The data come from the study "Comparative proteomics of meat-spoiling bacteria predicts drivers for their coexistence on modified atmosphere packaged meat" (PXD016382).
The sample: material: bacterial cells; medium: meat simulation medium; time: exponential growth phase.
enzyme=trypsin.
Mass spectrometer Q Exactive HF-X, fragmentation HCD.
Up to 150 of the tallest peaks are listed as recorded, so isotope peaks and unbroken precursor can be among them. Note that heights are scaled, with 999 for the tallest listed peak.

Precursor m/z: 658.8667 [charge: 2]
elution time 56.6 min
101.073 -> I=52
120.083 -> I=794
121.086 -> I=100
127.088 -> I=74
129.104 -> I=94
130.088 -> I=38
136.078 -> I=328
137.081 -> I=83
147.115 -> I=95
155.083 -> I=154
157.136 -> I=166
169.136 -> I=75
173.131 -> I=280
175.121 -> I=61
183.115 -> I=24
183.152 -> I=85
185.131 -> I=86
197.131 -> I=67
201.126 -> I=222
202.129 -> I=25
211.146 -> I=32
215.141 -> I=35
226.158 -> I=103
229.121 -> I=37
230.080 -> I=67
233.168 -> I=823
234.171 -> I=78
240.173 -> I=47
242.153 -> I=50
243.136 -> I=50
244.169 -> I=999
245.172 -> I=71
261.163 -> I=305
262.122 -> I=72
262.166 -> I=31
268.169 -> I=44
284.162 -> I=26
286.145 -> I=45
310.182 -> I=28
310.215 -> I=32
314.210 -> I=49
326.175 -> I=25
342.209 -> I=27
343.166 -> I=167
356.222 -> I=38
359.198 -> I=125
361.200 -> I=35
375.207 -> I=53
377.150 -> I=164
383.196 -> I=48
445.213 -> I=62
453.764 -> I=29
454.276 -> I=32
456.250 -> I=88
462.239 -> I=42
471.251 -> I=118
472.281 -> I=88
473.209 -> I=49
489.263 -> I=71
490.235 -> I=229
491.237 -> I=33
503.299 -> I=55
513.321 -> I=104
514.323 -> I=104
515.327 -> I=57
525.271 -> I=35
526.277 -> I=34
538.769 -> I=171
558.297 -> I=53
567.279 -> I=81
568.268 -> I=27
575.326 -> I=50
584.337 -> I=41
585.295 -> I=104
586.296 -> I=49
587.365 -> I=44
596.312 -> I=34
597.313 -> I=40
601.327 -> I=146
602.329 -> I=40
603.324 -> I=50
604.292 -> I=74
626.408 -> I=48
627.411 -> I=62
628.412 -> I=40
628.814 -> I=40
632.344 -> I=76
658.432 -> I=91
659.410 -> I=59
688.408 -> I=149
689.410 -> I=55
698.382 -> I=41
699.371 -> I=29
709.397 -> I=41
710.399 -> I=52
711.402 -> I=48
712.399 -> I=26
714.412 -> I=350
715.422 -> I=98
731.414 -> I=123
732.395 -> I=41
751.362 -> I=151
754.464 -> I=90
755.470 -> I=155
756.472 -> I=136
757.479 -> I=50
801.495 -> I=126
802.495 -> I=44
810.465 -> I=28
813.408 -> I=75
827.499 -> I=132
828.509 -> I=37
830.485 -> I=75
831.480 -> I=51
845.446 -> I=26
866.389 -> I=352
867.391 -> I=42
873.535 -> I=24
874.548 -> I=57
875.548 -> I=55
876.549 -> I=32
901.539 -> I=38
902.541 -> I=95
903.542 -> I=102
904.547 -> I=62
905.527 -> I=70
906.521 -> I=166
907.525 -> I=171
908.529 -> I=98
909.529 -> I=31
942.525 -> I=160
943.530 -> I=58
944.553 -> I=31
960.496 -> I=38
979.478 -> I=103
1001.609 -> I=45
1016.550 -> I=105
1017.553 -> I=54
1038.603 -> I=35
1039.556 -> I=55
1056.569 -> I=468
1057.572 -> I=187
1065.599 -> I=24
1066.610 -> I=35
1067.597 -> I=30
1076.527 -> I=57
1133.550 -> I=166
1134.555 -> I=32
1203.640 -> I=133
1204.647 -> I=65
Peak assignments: y1 at 147.115, y2 at 244.169, y3 at 359.198, y4 at 472.281, y5 at 601.327, y6 at 714.412, y7 at 827.499, y8 at 942.525, y9 at 1056.569, y10 at 1203.640, b2 at 261.163, b3 at 375.207, b4 at 490.235, b5 at 603.324, b7 at 845.446, y1-H2O at 129.104, y1-NH3 at 130.088, y2-H2O at 226.158, y4-H2O at 454.276, y7-NH3 at 810.465, b4-NH3 at 473.209, a2 at 233.168, a4 at 462.239, a5 at 575.326, int LE-CO at 215.141, int DI at 229.121, int ND at 230.080, int LE at 243.136, int FN at 262.122, int IDP at 326.175, int DIL at 342.209, int NDI at 343.166, int ILE at 356.222, int FND at 377.150, int NDIL at 456.250, int DILE at 471.251, immonium F at 120.083, immonium F isotope at 121.086, a2 isotope at 234.171, y2 isotope at 245.172, b2 isotope at 262.166, b4 isotope at 491.237, y5 isotope at 602.329, y6 isotope at 715.422, y7 isotope at 828.509, y8 isotope at 943.530, y9 isotope at 1057.572, y10 isotope at 1204.647
Best match: IFNDILEIDPK
Estimated probability: 99%
Modifications: none
Mass error: +12.5 ppm
Share of listed intensity explained: 48%
Bond coverage: 10 of 10
Order not fixed by the main ion series: none
Another precursor seems to contribute: LSVGEVVEGTVAR/2 at m/z 658.37, with y1 at 175.121, b2 at 201.126, y5 at 503.299, y6 at 632.344, y7 at 731.414, y8 at 830.485, y10 at 1016.550